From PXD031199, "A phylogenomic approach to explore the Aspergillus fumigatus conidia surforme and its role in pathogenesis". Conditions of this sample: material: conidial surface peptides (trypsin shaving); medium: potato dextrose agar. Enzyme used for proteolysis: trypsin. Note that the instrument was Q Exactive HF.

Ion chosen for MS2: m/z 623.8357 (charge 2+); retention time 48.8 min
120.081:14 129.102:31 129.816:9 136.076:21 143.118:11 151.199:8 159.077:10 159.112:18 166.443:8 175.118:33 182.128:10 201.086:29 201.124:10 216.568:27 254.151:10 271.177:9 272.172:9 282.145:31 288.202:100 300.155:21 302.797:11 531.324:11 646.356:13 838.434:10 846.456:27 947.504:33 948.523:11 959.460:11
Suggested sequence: (ac)-ASVTSLDKDLR (prob. 99%)
Molecular formula: C52H91N15O20
Calculated mass: 1245.6565 Da
Mass error: +0.3 ppm
Explained intensity: 60%
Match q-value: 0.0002
Peaks accounted for: y1 175.12, y2 288.20, y4 531.32, y5 646.36, y7 846.46, y8 947.50, b2 201.09, b3 300.16, b9 959.46, y2-NH3 271.18, b3-H2O 282.15, int VT 201.12